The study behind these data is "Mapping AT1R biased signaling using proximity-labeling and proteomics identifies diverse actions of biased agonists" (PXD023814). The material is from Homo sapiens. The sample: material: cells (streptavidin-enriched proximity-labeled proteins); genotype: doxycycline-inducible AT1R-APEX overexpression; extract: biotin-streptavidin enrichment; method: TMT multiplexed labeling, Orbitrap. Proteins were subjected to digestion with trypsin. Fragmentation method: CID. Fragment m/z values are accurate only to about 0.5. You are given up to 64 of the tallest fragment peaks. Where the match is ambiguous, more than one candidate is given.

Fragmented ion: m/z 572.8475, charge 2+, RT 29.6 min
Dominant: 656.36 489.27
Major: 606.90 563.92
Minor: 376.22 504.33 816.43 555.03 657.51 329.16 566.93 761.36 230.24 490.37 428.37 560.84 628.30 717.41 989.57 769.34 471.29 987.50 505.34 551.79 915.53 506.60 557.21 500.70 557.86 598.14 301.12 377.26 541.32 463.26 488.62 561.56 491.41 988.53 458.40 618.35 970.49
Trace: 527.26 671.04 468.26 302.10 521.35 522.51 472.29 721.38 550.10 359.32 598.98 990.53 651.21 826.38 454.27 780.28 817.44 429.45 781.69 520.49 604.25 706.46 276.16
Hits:
  (+229.16)-VVIDLGGSR (99%)
Mods: a TMT 6/10/11-plex tag on the N-terminus
Chemical formula: C47[13C]4H90N13[15N]O15
Theoretical neutral mass: 1143.6815 Da
Precursor mass error: -0.9 ppm
Intensity explained: 54%
Bonds covered: 6 of 8
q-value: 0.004
From protein: Protein DOP1B (DOP1B, Q9Y3R5)
Residues: 735-743
Organism: Homo sapiens
Observed mass: 1143.680 Da
Order not shown by the fragments: G6-S8
Matched peaks:
376.22  y4
489.27  y5
604.25  y6
717.41  y7
816.43  y8
329.16  b1
428.37  b2
541.32  b3
656.36  b4
769.34  b5
970.49  b8
471.29  y5-H2O
563.92  parent-H2O 2+
377.26  y4 isotope
429.45  b2 isotope
490.37  y5 isotope
657.51  b4 isotope
817.44  y8 isotope